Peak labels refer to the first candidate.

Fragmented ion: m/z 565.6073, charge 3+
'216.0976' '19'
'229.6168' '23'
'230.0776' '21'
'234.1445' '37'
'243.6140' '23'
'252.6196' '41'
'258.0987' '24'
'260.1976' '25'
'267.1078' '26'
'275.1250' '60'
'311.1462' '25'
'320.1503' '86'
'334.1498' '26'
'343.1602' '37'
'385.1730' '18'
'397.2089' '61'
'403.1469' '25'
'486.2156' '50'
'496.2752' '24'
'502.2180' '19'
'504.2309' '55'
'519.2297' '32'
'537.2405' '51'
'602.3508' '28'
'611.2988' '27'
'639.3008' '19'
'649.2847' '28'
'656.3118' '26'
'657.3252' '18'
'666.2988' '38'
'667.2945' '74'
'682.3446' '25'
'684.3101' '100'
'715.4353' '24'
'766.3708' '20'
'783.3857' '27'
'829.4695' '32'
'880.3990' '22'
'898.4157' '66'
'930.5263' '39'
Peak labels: y2 +SK (234.1445), y3 +Y (397.2089), y4 +V (496.2752), y5 +D (611.2988), y6 +A (682.3446), y7 +T (783.3857), y8 +D (898.4157), b2 +EH (267.1078), b5 +GVN (537.2405), b6 +F (684.3101), y8-H2O (880.3990), b5-H2O (519.2297), b6-H2O (666.2988), b6-NH3 2+ (334.1498), a6 (656.3118), DTAD internal (403.1469)
First choice: EHGVNFIDTADVYSK, probability 0.99
PTMs: none | Chemical formula: C75H111N19O26 | Error: +3.1 ppm | Cleavages seen: 10 of 14 | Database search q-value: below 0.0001 | From protein: Aldo/keto oxidoreductase, NADP-binding (mocA, Q1LAP0) | Protein's organism: Cupriavidus metallidurans | Stretches of unproven order: E1-H2, G3-N5, S14-K15

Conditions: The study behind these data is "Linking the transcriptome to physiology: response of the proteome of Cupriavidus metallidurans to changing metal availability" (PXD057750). The analysed material came from Cupriavidus metallidurans CH34. The sample: medium: Tris-buffered mineral salt medium with sodium gluconate. The enzyme used for digestion was trypsin. Acquisition details: instrument Orbitrap Exploris 480, fragmentation HCD.